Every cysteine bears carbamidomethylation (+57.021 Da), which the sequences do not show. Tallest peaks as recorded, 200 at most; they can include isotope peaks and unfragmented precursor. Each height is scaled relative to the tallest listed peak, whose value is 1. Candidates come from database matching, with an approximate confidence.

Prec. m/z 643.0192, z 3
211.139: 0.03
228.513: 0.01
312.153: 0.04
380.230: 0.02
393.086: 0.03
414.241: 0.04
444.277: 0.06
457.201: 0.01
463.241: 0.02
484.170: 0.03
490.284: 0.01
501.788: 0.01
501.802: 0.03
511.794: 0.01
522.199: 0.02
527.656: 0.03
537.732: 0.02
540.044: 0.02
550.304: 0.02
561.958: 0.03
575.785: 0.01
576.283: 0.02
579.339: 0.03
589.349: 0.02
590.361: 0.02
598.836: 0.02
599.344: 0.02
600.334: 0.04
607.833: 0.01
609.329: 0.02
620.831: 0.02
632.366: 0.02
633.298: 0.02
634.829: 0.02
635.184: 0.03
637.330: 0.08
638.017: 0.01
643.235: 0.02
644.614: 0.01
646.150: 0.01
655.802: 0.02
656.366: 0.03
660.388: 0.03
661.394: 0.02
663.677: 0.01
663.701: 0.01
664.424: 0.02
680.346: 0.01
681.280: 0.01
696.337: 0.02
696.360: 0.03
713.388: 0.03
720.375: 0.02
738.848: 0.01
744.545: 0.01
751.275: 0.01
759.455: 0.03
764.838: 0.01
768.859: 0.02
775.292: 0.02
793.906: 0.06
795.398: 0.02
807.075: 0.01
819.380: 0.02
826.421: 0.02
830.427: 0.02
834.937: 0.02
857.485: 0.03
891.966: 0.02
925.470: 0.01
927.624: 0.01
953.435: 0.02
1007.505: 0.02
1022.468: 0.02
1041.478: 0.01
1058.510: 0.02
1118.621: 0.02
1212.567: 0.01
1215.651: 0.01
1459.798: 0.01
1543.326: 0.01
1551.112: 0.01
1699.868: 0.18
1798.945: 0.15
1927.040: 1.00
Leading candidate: KVIEENPDDKVAVTELK - very strong, 99%
Chemical formula: C84H143N21O30; Matched intensity: 63%; Backbone bonds with an ion: 11 of 16; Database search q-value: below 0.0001; Protein's organism: Flavobacterium johnsoniae; Precursor neutral mass: 1926.036 Da
Annotation: y7++ = 380.230, y8++ = 444.277, b8++ = 463.241, y4 = 490.284, y9++ = 501.802, y10-H2O++ = 550.304, b10-H2O++ = 575.785, b10-NH3++ = 576.283, y5 = 589.349, y11-H2O++ = 598.836, b5 = 599.344, y11++ = 607.833, prec-NH3+++ = 637.330, y6 = 660.388, y6 isotope = 661.394, b6-NH3 = 696.360, b6 = 713.388, y13-H2O++ = 720.375, y7 = 759.455, y14++ = 793.906, b8 = 925.470, b9-H2O = 1022.468, y15 = 1699.868, y16 = 1798.945, prec = 1927.040

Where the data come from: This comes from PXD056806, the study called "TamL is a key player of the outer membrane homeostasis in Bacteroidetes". Sample species: Flavobacterium johnsoniae. Experimental condition: medium: CYE medium. Digestion enzyme: trypsin. The instrument in this experiment was timsTOF Pro.